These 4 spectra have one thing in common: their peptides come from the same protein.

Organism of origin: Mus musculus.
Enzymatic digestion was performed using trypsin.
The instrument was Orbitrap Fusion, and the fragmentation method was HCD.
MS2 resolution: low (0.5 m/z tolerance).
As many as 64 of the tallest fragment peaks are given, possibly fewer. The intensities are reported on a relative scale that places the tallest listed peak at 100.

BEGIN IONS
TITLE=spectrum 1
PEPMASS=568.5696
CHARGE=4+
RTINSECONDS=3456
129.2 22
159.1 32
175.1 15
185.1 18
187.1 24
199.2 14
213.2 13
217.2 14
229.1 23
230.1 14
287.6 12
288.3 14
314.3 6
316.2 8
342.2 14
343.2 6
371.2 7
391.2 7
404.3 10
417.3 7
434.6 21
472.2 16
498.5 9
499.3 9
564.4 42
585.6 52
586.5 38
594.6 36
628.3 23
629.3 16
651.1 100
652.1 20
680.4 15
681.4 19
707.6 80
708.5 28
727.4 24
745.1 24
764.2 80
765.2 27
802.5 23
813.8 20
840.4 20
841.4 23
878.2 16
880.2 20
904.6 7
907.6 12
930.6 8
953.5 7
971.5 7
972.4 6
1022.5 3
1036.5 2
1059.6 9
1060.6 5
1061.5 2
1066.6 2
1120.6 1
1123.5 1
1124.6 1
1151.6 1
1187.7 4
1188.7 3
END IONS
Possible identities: {"QTTGEEVLLIQEKLDGIKTR": "99%"}
Marked peaks: y1 = 175.1, b2-NH3 = 213.2, y5^2+ = 287.6, b3-NH3 = 314.3, b4-NH3 = 371.2, y3 = 404.3, y11^3+ = 434.6, y12^3+ = 472.2, parent-H2O^4+ = 564.4, y10-H2O^2+ or y15^3+ = 585.6, y10^2+ = 594.6, b6-H2O = 628.3, y11^2+ = 651.1, y12^2+ = 707.6, b7-H2O = 727.4, y13^2+ = 764.2, y7 = 802.5, y14^2+ = 813.8, b8-H2O or b15-H2O^2+ = 840.4, b8-NH3 = 841.4, y15^2+ or b16^2+ = 878.2, y8 = 930.6, b9-H2O = 953.5, b9 = 971.5, y9 = 1059.6, y9 isotope = 1060.6, b10-H2O = 1066.6, y10 = 1187.7, y10 isotope = 1188.7

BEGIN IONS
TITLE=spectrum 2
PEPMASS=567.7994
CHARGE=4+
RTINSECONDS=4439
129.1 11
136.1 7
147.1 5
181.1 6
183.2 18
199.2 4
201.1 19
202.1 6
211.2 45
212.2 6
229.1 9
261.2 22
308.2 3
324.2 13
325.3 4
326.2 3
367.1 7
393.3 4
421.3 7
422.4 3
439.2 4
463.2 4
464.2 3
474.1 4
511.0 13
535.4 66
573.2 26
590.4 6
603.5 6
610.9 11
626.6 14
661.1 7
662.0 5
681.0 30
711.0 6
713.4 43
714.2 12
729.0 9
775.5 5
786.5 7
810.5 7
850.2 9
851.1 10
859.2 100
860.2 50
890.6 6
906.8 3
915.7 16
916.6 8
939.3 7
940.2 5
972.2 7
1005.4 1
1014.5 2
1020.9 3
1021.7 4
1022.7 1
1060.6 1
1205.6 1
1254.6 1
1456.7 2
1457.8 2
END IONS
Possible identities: {"MPPLIPAEVDKIRECISDNK": "99%"}
Marked peaks: y1-H2O = 129.1, y1 = 147.1, a2 = 201.1, b2-H2O = 211.2, b2 = 229.1, y2 = 261.2, b3-H2O = 308.2, b4-H2O = 421.3, b4 = 439.2, y4 = 463.2, y13-H2O^3+ = 511.0, y15^3+ = 573.2, y10^2+ = 603.5, y16^3+ = 610.9, y11^2+ = 661.1, y18^3+ = 681.0, y19^3+ = 713.4, b14-H2O^2+ = 786.5, y14^2+ = 810.5, y15-H2O^2+ = 850.2, y15^2+ = 859.2, y16^2+ = 915.7, y17^2+ = 972.2, y18^2+ = 1020.9, y10 = 1205.6

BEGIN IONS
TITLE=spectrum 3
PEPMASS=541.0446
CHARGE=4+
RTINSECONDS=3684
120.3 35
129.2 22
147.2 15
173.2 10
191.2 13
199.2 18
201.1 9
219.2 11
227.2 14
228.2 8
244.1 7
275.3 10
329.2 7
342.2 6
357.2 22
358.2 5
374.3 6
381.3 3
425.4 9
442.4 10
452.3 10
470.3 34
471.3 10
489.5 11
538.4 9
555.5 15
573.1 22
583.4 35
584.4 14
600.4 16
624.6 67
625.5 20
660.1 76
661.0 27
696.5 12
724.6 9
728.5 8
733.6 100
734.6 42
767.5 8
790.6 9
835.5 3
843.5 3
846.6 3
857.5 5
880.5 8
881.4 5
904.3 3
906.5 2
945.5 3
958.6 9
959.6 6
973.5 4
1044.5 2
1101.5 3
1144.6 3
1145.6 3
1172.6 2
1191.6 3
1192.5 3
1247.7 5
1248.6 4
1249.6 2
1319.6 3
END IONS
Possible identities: {"ILGADLIFACGETEKPEVKK": "99%"}
Marked peaks: F immonium = 120.3, y1-H2O or y2-H2O^2+ = 129.2, y1 = 147.2, a2 = 199.2, b2 = 227.2, y2 = 275.3, y3-NH3 = 357.2, y3-NH3 isotope = 358.2, y3 = 374.3, a5 = 442.4, b5-H2O = 452.3, b5 = 470.3, b5 isotope = 471.3, y13^3+ = 489.5, a6 = 555.5, y10^2+ = 573.1, b6 = 583.4, b6 isotope = 584.4, y5 = 600.4, y11^2+ = 624.6, y12^2+ = 660.1, b7 = 696.5, y13-H2O^2+ = 724.6, y6 = 728.5, y13^2+ = 733.6, b8 = 843.5, y15^2+ = 846.6, y7 = 857.5, y16^2+ = 904.3, y8 = 958.6, y8 isotope = 959.6, y10 = 1144.6, y10 isotope = 1145.6, y11 = 1247.7, y11 isotope = 1248.6

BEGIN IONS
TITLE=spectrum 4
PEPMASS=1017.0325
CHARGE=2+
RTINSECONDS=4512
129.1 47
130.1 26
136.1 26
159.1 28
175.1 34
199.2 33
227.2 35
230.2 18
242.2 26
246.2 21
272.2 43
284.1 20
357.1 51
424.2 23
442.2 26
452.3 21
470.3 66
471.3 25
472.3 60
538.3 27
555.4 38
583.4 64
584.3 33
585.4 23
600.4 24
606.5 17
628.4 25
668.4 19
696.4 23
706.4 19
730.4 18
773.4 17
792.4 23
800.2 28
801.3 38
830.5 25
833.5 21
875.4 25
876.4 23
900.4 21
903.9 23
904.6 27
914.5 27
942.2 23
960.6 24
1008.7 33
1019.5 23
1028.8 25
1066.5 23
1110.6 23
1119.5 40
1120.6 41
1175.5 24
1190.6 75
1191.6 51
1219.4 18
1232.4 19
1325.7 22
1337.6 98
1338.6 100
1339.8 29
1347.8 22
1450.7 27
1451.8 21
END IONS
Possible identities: {"ILGADLIFACGETEKPEVK": "99%"}
Marked peaks: y1-H2O = 129.1, a2 = 199.2, b2 = 227.2, y2 = 246.2, b3 = 284.1, a5 = 442.2, b5-H2O = 452.3, b5 = 470.3, b5 isotope = 471.3, y4 = 472.3, b6 = 583.4, y5 = 600.4, a7 = 668.4, b7 = 696.4, y7 = 830.5, y16^2+ = 875.4, y17^2+ = 903.9, b9 = 914.5, y18^2+ = 960.6, y10 = 1119.5, y11 = 1190.6, y11 isotope = 1191.6, y12 = 1337.6, y12 isotope = 1338.6, y13 = 1450.7, y13 isotope = 1451.8

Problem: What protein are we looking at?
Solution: Microtubule-actin cross-linking factor 1, isoforms 6/7 (Macf1, Q69ZZ9).